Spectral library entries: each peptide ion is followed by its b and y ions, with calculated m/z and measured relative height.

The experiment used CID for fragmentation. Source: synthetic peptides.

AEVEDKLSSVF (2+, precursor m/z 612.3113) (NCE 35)
201.087	20	b2
265.155	14	y2
300.155	16	b3
352.187	14	y3
429.198	25	b4
439.219	14	y4
480.238	18	b9++
512.271	82	y9++
529.772	100	b10++
544.225	16	b5
552.303	7	y5
672.320	14	b6
680.398	9	y6
785.404	25	b7
795.425	25	y7
872.436	48	b8
924.467	41	y8
959.468	45	b9
1023.536	41	y9
1058.536	82	b10

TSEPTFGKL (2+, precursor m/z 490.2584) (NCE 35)
189.087	14	b2
260.197	3	y2
283.171	1	y5++
317.218	13	y3
318.130	13	b3
396.219	5	y7++
415.182	2	b4
424.711	9	b8++
439.735	2	y8++
464.287	8	y4
516.230	2	b5
565.334	3	y5
662.387	100	y6
663.298	41	b6
720.320	5	b7
791.430	36	y7
848.415	8	b8
878.462	3	y8

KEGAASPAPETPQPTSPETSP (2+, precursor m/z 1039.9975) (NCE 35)
530.246	16	y5
544.273	16	b6
712.362	32	b8
775.378	5	b16++
815.378	32	y8
888.426	100	b18++
938.458	32	b10
982.466	37	b20++
1141.537	16	y11
1264.617	58	b13
1367.633	37	y13
1462.717	11	b15
1535.722	21	y15
1549.749	47	b16
1622.754	5	y16

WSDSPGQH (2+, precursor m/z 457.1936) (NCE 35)
156.077	9	y1
219.608	2	y4++
263.124	2	y5++
274.119	36	b2
284.135	2	y2
341.157	10	y3
364.154	1	y7++
389.146	11	b3
438.210	68	y4
476.178	14	b4
525.242	31	y5
573.230	1	b5
640.269	100	y6
727.301	33	y7
758.310	3	b7

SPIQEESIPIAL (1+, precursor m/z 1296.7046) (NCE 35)
426.235	2	b4
555.277	4	b5
684.320	14	b6
771.352	8	b7
884.436	100	b8
981.489	2	b9
1094.573	15	b10
1165.610	27	b11

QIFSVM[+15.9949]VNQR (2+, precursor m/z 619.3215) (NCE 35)
242.150	20	b2
303.178	16	y2
381.700	4	y6++
389.218	12	b3
417.220	64	y3
425.216	20	y7++
476.250	12	b4
498.750	60	y8++
516.289	64	y4
555.292	20	y9++
575.319	28	b5
663.324	100	y5
722.354	8	b6
762.393	28	y6
821.423	16	b7
849.425	52	y7
935.466	4	b8
996.493	80	y8
1063.524	8	b9
1109.577	8	y9